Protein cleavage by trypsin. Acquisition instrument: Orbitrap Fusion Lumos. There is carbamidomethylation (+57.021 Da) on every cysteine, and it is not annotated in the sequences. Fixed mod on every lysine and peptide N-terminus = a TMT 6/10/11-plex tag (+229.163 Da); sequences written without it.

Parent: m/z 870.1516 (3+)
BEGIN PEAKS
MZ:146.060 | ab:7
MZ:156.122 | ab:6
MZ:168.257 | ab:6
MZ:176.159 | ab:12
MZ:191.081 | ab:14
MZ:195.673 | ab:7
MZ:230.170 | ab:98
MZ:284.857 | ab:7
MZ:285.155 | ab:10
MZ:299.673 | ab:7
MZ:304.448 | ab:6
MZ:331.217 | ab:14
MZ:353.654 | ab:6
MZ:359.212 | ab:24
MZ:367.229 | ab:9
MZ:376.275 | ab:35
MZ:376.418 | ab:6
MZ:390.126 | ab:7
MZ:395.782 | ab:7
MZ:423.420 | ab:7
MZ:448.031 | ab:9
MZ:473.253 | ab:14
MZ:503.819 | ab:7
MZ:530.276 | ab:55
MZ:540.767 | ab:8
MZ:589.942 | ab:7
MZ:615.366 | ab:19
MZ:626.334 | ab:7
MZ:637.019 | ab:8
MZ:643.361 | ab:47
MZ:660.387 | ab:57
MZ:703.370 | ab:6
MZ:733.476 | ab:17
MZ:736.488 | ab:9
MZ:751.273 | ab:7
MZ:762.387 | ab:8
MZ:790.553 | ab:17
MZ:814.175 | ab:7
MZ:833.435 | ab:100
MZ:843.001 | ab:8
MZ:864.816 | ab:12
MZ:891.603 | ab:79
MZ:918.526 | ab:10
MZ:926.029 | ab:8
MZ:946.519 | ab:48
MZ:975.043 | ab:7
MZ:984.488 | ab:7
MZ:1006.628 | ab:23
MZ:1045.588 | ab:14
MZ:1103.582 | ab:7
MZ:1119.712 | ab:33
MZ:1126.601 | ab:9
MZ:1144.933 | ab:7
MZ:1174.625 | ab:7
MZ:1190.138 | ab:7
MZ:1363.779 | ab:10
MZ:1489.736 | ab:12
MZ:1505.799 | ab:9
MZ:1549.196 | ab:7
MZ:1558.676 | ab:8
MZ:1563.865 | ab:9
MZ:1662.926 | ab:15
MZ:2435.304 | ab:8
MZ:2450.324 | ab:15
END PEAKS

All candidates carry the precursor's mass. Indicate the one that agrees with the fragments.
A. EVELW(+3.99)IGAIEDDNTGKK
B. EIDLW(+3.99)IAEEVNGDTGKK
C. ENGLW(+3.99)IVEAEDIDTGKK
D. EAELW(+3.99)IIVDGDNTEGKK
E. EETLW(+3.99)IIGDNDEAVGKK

C
Matched ions (b and y): 5 for A, 7 for B, 19 for C, 4 for D and 4 for E.

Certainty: highly likely
Assigned peaks: intact tag = 230.170 | internal NGL = 285.155 | a1 = 331.217 | b1 = 359.212 | y1 = 376.275 | y3^2 = 395.782 | b2 = 473.253 | y5^2 = 503.819 | b3 = 530.276 | a4 = 615.366 | b4-NH3 = 626.334 | b4 = 643.361 | y3 = 790.553 | b5 = 833.435 | y4 = 891.603 | a6 = 918.526 | b6 = 946.519 | y13-NH3^2 = 975.043 | y5 = 1006.628 | b7 = 1045.588 | y6 = 1119.712 | b8 = 1174.625 | y8 = 1363.779 | b11 = 1489.736 | y10 = 1563.865 | y11 = 1662.926